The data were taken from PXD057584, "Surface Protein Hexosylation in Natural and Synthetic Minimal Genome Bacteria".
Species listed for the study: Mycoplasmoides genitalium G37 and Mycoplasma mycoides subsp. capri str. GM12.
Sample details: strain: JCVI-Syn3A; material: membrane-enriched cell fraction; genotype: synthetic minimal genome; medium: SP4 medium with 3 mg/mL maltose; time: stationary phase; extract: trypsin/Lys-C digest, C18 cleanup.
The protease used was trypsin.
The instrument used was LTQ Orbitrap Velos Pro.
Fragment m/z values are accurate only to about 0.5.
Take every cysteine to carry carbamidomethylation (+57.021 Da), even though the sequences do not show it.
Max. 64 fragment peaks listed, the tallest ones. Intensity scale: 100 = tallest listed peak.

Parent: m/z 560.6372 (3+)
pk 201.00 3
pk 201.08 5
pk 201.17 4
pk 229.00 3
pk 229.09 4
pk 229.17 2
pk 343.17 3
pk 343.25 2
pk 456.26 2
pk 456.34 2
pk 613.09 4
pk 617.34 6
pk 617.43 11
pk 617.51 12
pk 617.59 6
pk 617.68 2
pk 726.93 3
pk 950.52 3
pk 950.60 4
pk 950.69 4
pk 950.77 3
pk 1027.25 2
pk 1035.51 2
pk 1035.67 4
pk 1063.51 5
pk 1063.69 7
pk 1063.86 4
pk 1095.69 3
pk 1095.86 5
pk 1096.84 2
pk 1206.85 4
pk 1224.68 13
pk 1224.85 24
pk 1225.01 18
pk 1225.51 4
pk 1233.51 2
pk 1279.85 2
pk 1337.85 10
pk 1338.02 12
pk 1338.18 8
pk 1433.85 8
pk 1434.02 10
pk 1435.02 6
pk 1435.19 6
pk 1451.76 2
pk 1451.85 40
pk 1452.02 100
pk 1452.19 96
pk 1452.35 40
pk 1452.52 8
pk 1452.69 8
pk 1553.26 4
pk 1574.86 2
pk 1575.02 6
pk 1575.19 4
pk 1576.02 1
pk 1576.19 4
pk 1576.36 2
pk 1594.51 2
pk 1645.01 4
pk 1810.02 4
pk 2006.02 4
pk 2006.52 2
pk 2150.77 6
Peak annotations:
- y5, 617.51
- y9, 1095.86
- y10, 1224.85
- y10^2, 613.09
- y11, 1338.02
- y12, 1452.02
- b2, 229.17
- b3, 343.17
- b4, 456.26
- b8, 950.60
- b9, 1063.69
- b11, 1279.85
- y10-H2O, 1206.85
- y12-H2O, 1434.02
- y9 M+1, 1096.84
- y12-H2O M+1, 1435.02
Top hit: DINIEDHLIDTILR
How sure: 0.90
Mods: none
Formula: C73H122N20O25
Calculated monoisotopic mass: 1678.8890 Da
Mass error: +0.5 ppm
Backbone bonds with an ion: 7 of 13
Precursor neutral mass: 1678.890 Da
Order taken from the database: D1-I2, D6-L8, D10-T11, I12-R14